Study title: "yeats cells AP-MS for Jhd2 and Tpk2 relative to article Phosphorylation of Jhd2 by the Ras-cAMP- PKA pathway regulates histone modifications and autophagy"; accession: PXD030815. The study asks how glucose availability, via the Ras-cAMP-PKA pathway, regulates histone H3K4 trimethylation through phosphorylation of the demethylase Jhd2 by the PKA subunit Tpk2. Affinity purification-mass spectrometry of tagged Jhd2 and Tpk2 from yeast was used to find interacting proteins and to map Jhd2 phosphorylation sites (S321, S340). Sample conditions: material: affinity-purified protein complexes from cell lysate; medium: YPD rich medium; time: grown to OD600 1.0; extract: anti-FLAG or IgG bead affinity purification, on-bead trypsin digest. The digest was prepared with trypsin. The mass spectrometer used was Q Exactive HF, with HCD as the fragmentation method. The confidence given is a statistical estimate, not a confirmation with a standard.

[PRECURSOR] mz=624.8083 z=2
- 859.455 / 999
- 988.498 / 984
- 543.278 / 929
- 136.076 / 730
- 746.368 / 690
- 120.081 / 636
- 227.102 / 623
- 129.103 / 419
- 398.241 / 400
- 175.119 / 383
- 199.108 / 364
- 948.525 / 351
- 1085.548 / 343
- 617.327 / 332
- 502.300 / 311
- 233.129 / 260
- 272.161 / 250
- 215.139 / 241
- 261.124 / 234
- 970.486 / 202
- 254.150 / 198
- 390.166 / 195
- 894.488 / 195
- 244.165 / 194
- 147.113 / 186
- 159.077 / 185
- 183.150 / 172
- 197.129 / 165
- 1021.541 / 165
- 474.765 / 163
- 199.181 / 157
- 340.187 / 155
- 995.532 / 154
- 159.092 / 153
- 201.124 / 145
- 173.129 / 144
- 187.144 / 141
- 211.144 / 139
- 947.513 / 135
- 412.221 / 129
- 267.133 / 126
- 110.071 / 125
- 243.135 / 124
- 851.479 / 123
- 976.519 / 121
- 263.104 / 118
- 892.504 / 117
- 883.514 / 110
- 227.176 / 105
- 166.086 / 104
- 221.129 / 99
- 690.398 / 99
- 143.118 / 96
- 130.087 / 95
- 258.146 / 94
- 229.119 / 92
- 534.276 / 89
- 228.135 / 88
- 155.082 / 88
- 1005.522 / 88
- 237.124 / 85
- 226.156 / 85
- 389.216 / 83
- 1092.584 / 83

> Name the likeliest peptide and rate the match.
YPEIEDLVDR
How sure: very high, 99%

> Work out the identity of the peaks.
175.119 = y1, 389.216 = y3, 502.300 = y4, 617.327 = y5, 746.368 = y6, 859.455 = y7, 988.498 = y8, 1085.548 = y9, 543.278 = y9^2, 261.124 = b2, 390.166 = b3, 970.486 = y8-18, 534.276 = y9-18^2, 233.129 = a2, 199.108 = int. PE-28, 201.124 = int. DL-28, 215.139 = int. EI-28, 227.102 = int. PE, 229.119 = int. DL, 243.135 = int. EI, 340.187 = int. PEI, 136.076 = immonium Y

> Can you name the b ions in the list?
b2 and b3.

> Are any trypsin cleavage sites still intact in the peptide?
None.

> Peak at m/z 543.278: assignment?
The ion y9^2 accounts for m/z 543.278: the last 9 residues (PEIEDLVDR), charge 2+.